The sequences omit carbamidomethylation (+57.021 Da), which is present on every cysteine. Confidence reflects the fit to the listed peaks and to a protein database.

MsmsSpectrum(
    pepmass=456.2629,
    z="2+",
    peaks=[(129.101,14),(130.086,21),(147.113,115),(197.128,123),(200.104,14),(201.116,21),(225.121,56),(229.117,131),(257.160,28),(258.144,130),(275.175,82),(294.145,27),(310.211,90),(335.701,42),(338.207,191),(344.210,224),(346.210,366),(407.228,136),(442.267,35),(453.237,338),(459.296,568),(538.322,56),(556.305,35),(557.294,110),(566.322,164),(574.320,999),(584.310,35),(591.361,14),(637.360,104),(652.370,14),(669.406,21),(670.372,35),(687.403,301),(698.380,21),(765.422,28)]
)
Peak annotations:
* 147.113 = y1 +K
* 275.175 = y2 +Q
* 346.210 = y3 +A
* 459.296 = y4 +L
* 574.320 = y5 +D
* 687.403 = y6 +L
* 344.210 = y6^2
* 225.121 = b2 +[-17.0265]-QL
* 338.207 = b3 +L
* 453.237 = b4 +D
* 566.322 = b5 +L
* 637.360 = b6 +A
* 765.422 = b7 +Q
* 130.086 = y1-NH3
* 257.160 = y2-H2O
* 258.144 = y2-NH3
* 442.267 = y4-NH3
* 556.305 = y5-H2O
* 557.294 = y5-NH3
* 669.406 = y6-H2O
* 670.372 = y6-NH3
* 197.128 = a2
* 310.211 = a3
* 538.322 = a5
* 200.104 = internal AQ
Candidates, best first:
* [-17.0265]-QLLDLAQK - confident, 99%
Error: -1.2 ppm
Explained intensity: 90%
Protein's organism: Sus scrofa
Neutral mass: 910.511 Da
Stretches of unproven order: Q1-L2

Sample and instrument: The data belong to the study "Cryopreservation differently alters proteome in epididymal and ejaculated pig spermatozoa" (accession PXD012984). This one is from Sus scrofa domesticus. The study compares the proteome of fresh and frozen-thawed boar spermatozoa taken from the cauda epididymis and from the ejaculate of the same boars, which differ in how well they survive freezing. Four sperm sources (fresh and frozen-thawed, epididymal and ejaculated) were quantified by SWATH with three technical replicates each. Recorded for this sample: material: spermatozoa. Protease used: trypsin. The mass spectrometer used for acquisition was TripleTOF 5600.